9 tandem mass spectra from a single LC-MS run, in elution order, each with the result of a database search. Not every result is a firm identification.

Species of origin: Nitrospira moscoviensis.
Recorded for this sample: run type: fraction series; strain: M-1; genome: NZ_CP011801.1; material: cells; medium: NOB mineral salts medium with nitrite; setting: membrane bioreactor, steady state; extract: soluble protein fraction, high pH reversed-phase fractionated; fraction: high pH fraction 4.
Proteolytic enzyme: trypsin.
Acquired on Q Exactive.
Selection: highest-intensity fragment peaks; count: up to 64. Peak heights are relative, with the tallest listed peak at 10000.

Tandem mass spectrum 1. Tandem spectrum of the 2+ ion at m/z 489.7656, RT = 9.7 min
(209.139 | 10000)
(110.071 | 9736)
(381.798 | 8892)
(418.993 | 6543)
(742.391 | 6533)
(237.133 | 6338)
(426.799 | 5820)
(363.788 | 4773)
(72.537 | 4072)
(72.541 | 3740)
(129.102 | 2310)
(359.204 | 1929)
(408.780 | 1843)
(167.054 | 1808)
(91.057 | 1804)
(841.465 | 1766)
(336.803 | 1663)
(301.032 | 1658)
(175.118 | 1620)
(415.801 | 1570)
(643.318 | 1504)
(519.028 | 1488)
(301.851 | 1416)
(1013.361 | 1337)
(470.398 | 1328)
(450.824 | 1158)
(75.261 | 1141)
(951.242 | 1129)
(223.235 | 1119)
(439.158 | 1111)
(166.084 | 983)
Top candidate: HVVFHPSR - firm
Modifications: none; Molecular formula: C45H67N15O10; Monoisotopic mass: 977.5195 Da; Order taken from the database: V3-H5, P6-S7
Annotation: 175.118 y1, 359.204 y3, 742.391 y6, 841.465 y7, 237.133 b2, 209.139 a2, 110.071 imm H

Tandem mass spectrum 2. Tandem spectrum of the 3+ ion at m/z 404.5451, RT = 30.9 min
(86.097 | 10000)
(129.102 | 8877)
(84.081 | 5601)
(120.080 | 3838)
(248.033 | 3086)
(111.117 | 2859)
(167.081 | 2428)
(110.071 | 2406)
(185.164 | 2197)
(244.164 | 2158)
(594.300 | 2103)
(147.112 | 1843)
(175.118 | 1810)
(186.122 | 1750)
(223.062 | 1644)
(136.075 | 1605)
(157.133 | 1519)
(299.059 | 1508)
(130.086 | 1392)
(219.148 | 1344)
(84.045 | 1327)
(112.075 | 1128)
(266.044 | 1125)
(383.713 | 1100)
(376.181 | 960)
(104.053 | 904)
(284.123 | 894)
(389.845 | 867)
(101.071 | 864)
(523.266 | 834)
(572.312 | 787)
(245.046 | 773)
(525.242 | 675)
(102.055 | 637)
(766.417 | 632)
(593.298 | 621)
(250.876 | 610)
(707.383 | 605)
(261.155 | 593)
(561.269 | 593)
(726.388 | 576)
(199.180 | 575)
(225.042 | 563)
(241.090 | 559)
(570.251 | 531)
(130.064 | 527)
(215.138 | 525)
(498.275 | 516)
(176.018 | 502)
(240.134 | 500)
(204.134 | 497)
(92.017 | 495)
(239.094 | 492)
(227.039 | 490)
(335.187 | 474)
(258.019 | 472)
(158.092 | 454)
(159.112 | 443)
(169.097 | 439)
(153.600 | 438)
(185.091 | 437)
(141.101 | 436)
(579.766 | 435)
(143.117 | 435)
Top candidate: EMGKPPAAWPK - good
Modifications: none; Molecular formula: C56H86N14O14S; Monoisotopic mass: 1210.6169 Da; Order taken from the database: E1-K4, A7-W9
Annotation: 147.112 y1, 244.164 y2, 572.312 y5, 335.187 y6(2+), 766.417 y7, 383.713 y7(2+), 129.102 y1-H2O, 130.086 y1-NH3, 525.242 b5-H2O, 102.055 a1, 84.045 imm E-H2O, 84.081 imm K-NH3, 104.053 imm M

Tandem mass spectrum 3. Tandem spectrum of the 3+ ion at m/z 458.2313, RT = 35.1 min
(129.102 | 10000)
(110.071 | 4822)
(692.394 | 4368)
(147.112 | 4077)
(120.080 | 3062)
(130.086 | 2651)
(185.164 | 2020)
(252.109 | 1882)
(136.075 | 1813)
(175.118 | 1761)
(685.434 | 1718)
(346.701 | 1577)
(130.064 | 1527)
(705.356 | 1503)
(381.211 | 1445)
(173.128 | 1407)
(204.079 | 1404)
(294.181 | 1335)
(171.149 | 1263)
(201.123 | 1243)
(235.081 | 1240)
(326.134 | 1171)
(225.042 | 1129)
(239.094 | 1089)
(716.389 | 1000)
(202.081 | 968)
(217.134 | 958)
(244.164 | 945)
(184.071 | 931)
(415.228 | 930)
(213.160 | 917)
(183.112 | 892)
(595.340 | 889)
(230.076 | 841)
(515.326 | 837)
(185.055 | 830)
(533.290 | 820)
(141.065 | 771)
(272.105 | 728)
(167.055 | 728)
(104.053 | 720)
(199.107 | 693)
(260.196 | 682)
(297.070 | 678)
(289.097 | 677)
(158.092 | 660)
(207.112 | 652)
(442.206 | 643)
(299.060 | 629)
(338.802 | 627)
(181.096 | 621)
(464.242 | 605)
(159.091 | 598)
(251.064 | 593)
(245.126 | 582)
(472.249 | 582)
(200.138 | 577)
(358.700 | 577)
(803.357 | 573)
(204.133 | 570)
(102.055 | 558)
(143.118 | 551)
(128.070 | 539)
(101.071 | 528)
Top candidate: NDTVNHPTLSFK - firm
Modifications: none; Molecular formula: C60H93N17O20; Monoisotopic mass: 1371.6783 Da; Order taken from the database: N1-D2, T3-V4, T8-L9
Annotation: 147.112 y1, 294.181 y2, 381.211 y3, 595.340 y5, 692.394 y6, 346.701 y6(2+), 415.228 y7(2+), 472.249 y8(2+), 230.076 b2, 129.102 y1-H2O, 130.086 y1-NH3, 202.081 a2, 110.071 imm H, 120.080 imm F

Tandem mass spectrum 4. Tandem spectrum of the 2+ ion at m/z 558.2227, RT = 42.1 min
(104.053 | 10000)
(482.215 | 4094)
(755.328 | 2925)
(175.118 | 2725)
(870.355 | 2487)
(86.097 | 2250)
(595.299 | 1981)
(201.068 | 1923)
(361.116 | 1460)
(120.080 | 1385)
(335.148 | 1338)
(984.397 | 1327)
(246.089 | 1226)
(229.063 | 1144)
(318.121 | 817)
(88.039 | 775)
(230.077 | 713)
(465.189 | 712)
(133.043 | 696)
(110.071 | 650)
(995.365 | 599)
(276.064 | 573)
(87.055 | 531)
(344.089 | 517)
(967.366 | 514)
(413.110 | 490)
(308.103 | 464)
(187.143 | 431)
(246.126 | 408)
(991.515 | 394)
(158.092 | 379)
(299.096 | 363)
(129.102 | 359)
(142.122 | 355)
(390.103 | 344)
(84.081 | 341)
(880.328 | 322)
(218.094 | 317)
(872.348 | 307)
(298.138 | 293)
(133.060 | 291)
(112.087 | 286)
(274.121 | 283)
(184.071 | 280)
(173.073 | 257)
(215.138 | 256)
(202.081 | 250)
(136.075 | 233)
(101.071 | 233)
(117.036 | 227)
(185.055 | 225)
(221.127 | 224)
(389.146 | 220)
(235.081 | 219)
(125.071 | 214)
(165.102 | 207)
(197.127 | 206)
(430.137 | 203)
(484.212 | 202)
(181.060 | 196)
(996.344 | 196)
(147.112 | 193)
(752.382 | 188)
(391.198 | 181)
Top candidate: MNDC(+57.02)IFC(+57.02)R - firm
Modifications: carbamidomethylation on C4 and carbamidomethylation on C7; Molecular formula: C44H70N14O14S3; Monoisotopic mass: 1114.4358 Da; Order taken from the database: none
Annotation: 175.118 y1, 335.148 y2, 482.215 y3, 595.299 y4, 755.328 y5, 870.355 y6, 984.397 y7, 246.089 b2, 361.116 b3, 158.092 y1-NH3, 318.121 y2-NH3, 465.189 y3-NH3, 967.366 y7-NH3, 229.063 b2-NH3, 344.089 b3-NH3, 218.094 a2, 202.081 internal ND-CO, 230.077 internal ND, 246.126 internal C(+57.02)I-CO, 274.121 internal C(+57.02)I, 276.064 internal DC(+57.02), 308.103 internal FC(+57.02), 389.146 internal DC(+57.02)I, 390.103 internal NDC(+57.02), 86.097 imm L/I, 87.055 imm N, 88.039 imm D, 104.053 imm M, 112.087 imm R-NH3, 120.080 imm F, 133.043 imm C(cam)

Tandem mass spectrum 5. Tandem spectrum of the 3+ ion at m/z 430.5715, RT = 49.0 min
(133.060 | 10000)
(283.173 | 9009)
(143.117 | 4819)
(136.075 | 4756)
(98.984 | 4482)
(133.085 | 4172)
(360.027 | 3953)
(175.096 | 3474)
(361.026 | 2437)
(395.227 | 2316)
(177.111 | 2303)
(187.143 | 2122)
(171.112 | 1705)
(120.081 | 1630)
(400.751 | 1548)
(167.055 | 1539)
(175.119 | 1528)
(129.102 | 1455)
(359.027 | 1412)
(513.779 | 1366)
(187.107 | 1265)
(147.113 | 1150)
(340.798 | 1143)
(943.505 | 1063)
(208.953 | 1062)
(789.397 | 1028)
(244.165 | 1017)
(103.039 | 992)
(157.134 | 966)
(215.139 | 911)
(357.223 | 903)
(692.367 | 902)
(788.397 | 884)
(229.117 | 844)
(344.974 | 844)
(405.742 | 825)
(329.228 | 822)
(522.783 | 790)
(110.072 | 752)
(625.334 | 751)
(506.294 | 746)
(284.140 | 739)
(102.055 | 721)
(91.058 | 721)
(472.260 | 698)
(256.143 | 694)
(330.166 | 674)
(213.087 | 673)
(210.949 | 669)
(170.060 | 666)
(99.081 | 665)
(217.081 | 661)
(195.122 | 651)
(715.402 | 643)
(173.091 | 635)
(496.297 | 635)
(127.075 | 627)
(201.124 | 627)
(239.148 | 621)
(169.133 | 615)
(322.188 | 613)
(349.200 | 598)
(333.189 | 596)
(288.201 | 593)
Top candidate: RSLKETLDTLGG - good
Modifications: none; Molecular formula: C54H96N16O20; Monoisotopic mass: 1288.6987 Da; Order taken from the database: R1-L3, K4-T6, L7-D8
Annotation: 133.060 y2, 357.223 b3, 715.402 b6, 943.505 b8, 472.260 b8(2+), 522.783 b9(2+), 349.200 b6-H2O(2+), 405.742 b7-H2O(2+), 513.779 b9-H2O(2+), 329.228 a3, 102.055 imm E

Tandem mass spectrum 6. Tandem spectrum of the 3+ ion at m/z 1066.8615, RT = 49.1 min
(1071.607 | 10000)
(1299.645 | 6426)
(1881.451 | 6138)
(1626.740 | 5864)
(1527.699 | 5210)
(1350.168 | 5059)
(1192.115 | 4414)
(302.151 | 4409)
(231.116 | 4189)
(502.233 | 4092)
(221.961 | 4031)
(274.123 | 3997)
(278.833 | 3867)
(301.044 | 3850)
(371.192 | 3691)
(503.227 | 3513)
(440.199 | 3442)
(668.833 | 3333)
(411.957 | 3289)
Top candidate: VMAAEVGGTGGGRPEMAQAGGKDPSKLDAALEK - tentative
Annotation: 1071.607 y10, 1192.115 y24(2+), 1299.645 y27(2+), 231.116 b2, 302.151 b3, 502.233 b5, 274.123 internal MAA, 371.192 internal AAEV

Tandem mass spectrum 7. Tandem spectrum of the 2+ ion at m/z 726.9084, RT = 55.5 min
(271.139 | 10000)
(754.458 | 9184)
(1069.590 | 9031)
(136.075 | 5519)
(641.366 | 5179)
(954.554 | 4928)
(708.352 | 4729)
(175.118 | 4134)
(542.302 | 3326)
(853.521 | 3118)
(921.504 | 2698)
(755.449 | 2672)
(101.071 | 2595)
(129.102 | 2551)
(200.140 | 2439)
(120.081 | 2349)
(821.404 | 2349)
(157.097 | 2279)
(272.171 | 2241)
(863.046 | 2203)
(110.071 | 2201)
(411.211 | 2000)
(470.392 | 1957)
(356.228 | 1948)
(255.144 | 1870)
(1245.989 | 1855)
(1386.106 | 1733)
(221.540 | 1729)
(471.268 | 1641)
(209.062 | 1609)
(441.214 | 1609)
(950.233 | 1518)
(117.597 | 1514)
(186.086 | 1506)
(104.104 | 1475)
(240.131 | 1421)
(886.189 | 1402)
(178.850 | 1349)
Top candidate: VGNIDTVIVAQAPR - firm
Modifications: none; Molecular formula: C63H109N19O20; Monoisotopic mass: 1451.8096 Da; Order taken from the database: V1-G2, D5-T6, Q11-A12
Annotation: 175.118 y1, 272.171 y2, 471.268 y4, 542.302 y5, 641.366 y6, 754.458 y7, 853.521 y8, 1069.590 y10, 157.097 b2, 271.139 b3, 255.144 y2-NH3, 129.102 a2, 101.071 imm Q

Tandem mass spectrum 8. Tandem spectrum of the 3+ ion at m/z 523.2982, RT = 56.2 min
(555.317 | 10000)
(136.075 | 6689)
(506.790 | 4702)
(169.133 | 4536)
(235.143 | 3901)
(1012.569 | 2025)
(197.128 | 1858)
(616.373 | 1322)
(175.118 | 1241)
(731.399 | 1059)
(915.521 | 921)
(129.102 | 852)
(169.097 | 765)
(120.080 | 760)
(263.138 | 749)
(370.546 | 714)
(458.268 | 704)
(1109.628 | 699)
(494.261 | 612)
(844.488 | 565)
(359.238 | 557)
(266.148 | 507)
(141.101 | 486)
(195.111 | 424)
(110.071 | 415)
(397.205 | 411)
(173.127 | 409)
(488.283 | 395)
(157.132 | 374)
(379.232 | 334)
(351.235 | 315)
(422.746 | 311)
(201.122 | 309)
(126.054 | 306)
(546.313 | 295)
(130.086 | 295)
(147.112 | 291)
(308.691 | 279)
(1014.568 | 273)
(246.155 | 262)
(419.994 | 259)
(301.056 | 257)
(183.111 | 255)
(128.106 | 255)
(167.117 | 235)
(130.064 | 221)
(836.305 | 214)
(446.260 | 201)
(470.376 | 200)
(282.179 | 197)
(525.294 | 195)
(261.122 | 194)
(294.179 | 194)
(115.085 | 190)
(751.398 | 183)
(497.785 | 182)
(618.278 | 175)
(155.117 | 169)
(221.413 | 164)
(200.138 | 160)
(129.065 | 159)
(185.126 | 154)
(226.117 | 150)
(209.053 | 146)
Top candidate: VYPVPPAIDKEIAR - firm
Modifications: none; Molecular formula: C73H118N18O20; Monoisotopic mass: 1566.8770 Da; Order taken from the database: V1-Y2, P3-V4
Annotation: 175.118 y1, 246.155 y2, 359.238 y3, 488.283 y4, 616.373 y5, 308.691 y5(2+), 731.399 y6, 844.488 y7, 422.746 y7(2+), 915.521 y8, 458.268 y8(2+), 1012.569 y9, 506.790 y9(2+), 1109.628 y10, 555.317 y10(2+), 263.138 b2, 497.785 y9-H2O(2+), 546.313 y10-H2O(2+), 235.143 a2, 141.101 internal PA-CO, 157.132 internal AI-CO, 167.117 internal PP-CO, 169.097 internal PA, 169.133 internal PV-CO, 185.126 internal AI, 195.111 internal PP, 197.128 internal PV, 261.122 internal YP, 266.148 internal PPA, 282.179 internal PAI, 294.179 internal PVP, 379.232 internal PPAI, 397.205 internal PAID, 494.261 internal PPAID, 136.075 imm Y

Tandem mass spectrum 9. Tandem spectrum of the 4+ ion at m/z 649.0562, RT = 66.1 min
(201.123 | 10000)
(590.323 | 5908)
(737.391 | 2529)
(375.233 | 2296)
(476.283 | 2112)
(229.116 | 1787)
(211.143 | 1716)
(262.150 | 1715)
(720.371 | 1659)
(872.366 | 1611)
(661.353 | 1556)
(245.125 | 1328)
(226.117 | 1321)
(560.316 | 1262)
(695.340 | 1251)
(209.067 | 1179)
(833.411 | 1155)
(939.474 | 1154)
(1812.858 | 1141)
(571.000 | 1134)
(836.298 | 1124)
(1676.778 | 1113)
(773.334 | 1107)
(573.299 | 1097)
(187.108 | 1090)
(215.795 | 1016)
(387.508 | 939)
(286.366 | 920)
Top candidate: DLSNKSEM(+15.99)STFKDEDIFNTISR - good
Modifications: oxidation on M8; Molecular formula: C109H173N29O42S; Monoisotopic mass: 2592.2014 Da; Order taken from the database: D1-L2, S3-D15, S21-R22
Annotation: 262.150 y2, 375.233 y3, 476.283 y4, 590.323 y5, 737.391 y6, 229.116 b2, 872.366 b15(2+), 245.125 y2-NH3, 573.299 y5-NH3, 720.371 y6-NH3, 201.123 a2